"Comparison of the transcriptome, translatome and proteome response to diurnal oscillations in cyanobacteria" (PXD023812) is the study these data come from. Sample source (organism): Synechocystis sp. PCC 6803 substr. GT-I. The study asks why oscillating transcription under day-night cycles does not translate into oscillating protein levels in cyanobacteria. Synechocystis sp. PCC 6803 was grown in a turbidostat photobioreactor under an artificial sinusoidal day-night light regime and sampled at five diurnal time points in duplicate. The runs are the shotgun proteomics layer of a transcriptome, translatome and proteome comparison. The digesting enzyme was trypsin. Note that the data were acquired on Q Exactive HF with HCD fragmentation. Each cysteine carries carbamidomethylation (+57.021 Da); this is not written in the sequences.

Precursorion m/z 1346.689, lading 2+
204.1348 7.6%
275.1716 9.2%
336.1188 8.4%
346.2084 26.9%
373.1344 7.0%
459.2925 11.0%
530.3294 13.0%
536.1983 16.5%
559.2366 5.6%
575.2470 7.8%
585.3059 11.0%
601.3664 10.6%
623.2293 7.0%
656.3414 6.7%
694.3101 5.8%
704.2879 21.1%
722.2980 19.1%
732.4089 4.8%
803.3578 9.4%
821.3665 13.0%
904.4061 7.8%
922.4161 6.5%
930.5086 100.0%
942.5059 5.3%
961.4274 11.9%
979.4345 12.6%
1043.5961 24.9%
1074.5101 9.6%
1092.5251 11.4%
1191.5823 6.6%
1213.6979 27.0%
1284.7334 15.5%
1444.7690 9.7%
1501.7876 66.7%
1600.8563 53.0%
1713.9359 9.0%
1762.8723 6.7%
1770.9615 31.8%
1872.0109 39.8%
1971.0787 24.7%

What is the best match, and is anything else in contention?
YGDAESVVTGIVGCAGLLPTMAAIAAGK - very high

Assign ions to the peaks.
204.13 [y2]; 275.17 [y3]; 336.12 [b3]; 346.21 [y4]; 373.13 [int GDAE]; 459.29 [y5]; 530.33 [y6]; 536.20 [b5]; 585.31 [int PTMAAI]; 601.37 [y7]; 623.23 [b6]; 704.29 [b7-H2O]; 722.30 [b7]; 732.41 [y8]; 803.36 [b8-H2O]; 821.37 [b8]; 904.41 [b9-H2O]; 922.42 [b9]; 930.51 [y10]; 961.43 [b10-H2O]; 979.43 [b10]; 1043.60 [y11]; 1074.51 [b11-H2O]; 1092.53 [b11]; 1191.58 [b12]; 1213.70 [y13]; 1284.73 [y14]; 1444.77 [y15]; 1501.79 [y16]; 1600.86 [y17]; 1713.94 [y18]; 1762.87 [b18]; 1770.96 [y19]; 1872.01 [y20]; 1971.08 [y21]

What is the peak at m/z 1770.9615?
What appears at m/z 1770.9615 is y19, namely the last 19 residues (GIVGCAGLLPTMAAIAAGK), charge 1+.

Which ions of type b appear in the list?
b3, b5, b6, b7, b8, b9, b10, b11, b12 and b18.

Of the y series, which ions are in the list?
y2, y3, y4, y5, y6, y7, y8, y10, y11, y13, y14, y15, y16, y17, y18, y19, y20 and y21.

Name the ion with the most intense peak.
For m/z 930.5086, the assignment is y10: the last 10 residues (PTMAAIAAGK), charge 1+.